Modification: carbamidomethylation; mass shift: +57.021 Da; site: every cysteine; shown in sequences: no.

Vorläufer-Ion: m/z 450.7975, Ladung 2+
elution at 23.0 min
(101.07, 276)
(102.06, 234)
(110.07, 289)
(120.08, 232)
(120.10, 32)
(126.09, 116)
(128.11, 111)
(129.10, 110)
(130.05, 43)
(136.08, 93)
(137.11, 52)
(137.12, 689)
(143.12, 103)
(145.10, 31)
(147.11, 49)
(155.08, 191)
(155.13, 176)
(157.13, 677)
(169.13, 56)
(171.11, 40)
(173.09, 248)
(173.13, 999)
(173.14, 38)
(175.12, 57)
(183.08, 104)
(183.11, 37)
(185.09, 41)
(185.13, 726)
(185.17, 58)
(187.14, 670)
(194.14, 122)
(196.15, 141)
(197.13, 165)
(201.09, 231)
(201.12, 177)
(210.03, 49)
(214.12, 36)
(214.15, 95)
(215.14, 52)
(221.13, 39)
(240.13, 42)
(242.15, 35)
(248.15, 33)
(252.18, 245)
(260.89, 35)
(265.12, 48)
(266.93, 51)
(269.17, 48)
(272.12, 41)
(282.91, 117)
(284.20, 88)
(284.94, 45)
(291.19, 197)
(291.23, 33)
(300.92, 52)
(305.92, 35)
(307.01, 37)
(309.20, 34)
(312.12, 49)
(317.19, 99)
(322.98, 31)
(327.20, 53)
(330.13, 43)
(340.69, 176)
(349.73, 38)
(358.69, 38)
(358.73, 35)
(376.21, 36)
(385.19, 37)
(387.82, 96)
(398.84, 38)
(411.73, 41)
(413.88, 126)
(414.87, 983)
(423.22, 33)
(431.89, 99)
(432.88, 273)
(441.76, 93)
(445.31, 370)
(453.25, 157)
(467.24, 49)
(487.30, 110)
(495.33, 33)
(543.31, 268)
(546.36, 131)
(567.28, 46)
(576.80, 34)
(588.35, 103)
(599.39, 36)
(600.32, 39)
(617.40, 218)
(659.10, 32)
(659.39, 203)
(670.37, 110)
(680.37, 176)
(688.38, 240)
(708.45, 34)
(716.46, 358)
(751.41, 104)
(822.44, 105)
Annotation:
- y1+, 155.13
- y2+, 291.23
- y4+, 445.31
- y5+, 546.36
- y6+, 617.40
- y6++, 309.20
- y7+, 716.46
- y7++, 358.73
- b2+, 185.13
- b3+, 284.20
- y1-H2O+, 137.12
- y6-H2O+, 599.39
- y7-H2O++, 349.73
- a2+, 157.13
- PGK[+8.0142] internal, 291.19
Proposed peptide: ALVATPGK[+8.0142]K[+8.0142] (prob. 0.99)
Chemical formula: C28[13C]12H73N7[15N]4O11
Calculated monoisotopic mass: 899.5775 Da
Error: +3.3 ppm
Explained intensity: 27%
Bond coverage: 6 of 8
Measured neutral mass: 899.580 Da

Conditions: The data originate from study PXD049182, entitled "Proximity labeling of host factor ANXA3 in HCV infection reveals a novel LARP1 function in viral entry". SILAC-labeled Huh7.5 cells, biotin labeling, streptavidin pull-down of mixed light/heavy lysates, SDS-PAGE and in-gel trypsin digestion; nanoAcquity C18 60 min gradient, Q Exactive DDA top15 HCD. The protease used was trypsin. These are HCD spectra acquired on Q Exactive.